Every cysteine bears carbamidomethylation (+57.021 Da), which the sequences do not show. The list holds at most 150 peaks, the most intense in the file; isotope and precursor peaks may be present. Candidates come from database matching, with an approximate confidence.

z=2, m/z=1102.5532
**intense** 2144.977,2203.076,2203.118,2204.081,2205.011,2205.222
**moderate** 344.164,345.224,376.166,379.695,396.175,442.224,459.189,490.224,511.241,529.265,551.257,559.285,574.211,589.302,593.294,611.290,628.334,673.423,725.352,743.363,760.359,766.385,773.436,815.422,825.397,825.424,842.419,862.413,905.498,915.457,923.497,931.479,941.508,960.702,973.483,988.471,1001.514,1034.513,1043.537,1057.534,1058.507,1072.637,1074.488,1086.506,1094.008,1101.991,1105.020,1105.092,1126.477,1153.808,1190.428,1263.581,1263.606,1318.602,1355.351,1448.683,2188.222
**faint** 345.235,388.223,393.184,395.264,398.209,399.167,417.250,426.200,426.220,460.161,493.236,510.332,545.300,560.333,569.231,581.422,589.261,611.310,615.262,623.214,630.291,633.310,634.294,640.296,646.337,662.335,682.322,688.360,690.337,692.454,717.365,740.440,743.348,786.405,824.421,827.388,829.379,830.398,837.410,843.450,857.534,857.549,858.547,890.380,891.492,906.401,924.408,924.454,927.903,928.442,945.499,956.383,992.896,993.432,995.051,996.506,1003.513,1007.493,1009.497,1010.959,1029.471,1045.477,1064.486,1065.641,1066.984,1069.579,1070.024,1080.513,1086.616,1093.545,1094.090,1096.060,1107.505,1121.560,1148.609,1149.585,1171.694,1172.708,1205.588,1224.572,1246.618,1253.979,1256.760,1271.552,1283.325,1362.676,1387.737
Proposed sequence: DNIVSVDVVDFPELGMEAVR 0.90
Modifications: none | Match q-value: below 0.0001 | Neutral mass: 2203.092 Da
Peak annotations: y3 (345.224), b4 (442.224), b5 (529.265), b6-NH3 (611.310), b6 (628.334), y6 (662.335), b7-H2O (725.352), b7 (743.363), b8-H2O (824.421), b8-NH3 (825.397), b8 (842.419), b9-H2O (923.497), y17^2 (931.479), b9 (941.508), y9 (1001.514), precursor-H2O^2 (1093.545), y11 (1263.606), y12 (1362.676)

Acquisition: Sample from Chryseobacterium nematophagum. The study asks how Rhs toxin complexes (RtnA, RtnB, RtnC) of Chryseobacterium nematophagum are secreted and whether secretion depends on the type IX secretion system. Culture supernatant proteins (secretomes) from wild type and a T9SS mutant were compared by label-free proteomics, three replicates each. Experimental condition: material: culture supernatant (secreted proteins); genotype: wild type; time: overnight culture; extract: TCA precipitation. The proteins had been digested by trypsin. Acquired on timsTOF HT.